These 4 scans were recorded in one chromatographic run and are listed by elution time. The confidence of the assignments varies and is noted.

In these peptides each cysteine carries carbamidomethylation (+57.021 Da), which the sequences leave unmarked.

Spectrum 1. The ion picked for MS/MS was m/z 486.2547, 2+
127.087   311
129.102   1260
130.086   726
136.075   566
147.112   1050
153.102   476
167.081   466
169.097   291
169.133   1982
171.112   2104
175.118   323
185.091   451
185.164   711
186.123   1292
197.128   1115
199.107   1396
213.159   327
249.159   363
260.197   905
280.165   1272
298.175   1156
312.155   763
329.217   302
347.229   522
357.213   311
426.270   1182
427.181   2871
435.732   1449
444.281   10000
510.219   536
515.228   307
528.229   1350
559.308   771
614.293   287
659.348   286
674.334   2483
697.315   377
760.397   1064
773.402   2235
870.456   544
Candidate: TPVDDPSLK, near certain
Explained peaks:
147.11	y1+
260.20	y2+
347.23	y3+
444.28	y4+
559.31	y5+
674.33	y6+
773.40	y7+
870.46	y8+
435.73	y8++
199.11	b2+
298.18	b3+
528.23	b5+
129.10	y1-H2O+
130.09	y1-NH3+
329.22	y3-H2O+
426.27	y4-H2O+
280.17	b3-H2O+
510.22	b5-H2O+
171.11	a2+
167.08	int PS-H2O
169.13	int PV-CO
185.09	int PS
197.13	int PV
312.16	int PVD
427.18	int PVDD

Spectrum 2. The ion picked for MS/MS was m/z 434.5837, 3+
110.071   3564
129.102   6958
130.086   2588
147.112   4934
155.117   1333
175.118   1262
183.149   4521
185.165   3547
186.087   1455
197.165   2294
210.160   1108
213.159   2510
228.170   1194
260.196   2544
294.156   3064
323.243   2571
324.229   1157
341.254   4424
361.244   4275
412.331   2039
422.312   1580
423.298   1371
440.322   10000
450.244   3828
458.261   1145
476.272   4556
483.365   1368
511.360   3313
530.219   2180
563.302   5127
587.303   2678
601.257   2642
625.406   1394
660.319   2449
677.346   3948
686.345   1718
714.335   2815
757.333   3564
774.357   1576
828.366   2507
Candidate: KVLVANNSDTLK, near certain
Explained peaks:
147.11	y1+
260.20	y2+
361.24	y3+
476.27	y4+
563.30	y5+
677.35	y6+
228.17	b2+
341.25	b3+
440.32	b4+
511.36	b5+
625.41	b6+
129.10	y1-H2O+
130.09	y1-NH3+
458.26	y4-H2O+
660.32	y6-NH3+
774.36	y7-NH3+
210.16	b2-H2O+
323.24	b3-H2O+
324.23	b3-NH3+
422.31	b4-H2O+
423.30	b4-NH3+
412.33	a4+
483.37	a5+
185.17	int VL-CO
186.09	int AN
213.16	int VL

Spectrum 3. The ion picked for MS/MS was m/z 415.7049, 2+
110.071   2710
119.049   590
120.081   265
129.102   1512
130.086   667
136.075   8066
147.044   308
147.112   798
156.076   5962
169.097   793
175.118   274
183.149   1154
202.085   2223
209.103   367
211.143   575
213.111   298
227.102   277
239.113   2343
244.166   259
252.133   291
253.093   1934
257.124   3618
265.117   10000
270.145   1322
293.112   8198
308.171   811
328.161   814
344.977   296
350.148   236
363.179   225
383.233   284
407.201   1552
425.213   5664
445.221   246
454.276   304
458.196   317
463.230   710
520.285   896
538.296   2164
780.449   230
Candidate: YEIPATH, near certain
Explained peaks:
156.08	y1+
257.12	y2+
328.16	y3+
425.21	y4+
213.11	y4++
538.30	y5+
293.11	b2+
239.11	y2-H2O+
407.20	y4-H2O+
520.29	y5-H2O+
265.12	a2+
169.10	int PA
183.15	int IP-CO
211.14	int IP
252.13	int PAT-H2O
270.15	int PAT
110.07	imm(H)
136.08	imm(Y)

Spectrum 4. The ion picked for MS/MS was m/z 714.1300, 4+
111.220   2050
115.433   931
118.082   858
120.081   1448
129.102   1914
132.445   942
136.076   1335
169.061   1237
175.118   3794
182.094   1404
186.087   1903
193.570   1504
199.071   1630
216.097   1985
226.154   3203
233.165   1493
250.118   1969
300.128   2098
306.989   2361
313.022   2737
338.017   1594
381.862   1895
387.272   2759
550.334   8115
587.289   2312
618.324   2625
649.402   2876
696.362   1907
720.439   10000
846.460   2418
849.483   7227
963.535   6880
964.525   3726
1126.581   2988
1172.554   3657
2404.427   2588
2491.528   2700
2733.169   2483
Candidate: EAMIRQLKESLKANNYNEAVYLVR picked at isotope +1, likely; or EAMIRQLKESLKAN(deam)NYNEAVYLVR, long shot; or EAMIRQ(deam)LKESLKANNYNEAVYLVR, long shot; or EAMIRQLKESLKANN(deam)YNEAVYLVR, long shot
Explained peaks (top candidate):
175.12	y1+
387.27	y3+
550.33	y4+
649.40	y5+
720.44	y6+
849.48	y7+
963.54	y8+
1126.58	y9+
186.09	int AN
300.13	int ANN
136.08	imm(Y)

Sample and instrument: The sample under study is from Homo sapiens. Fragmentation | HCD.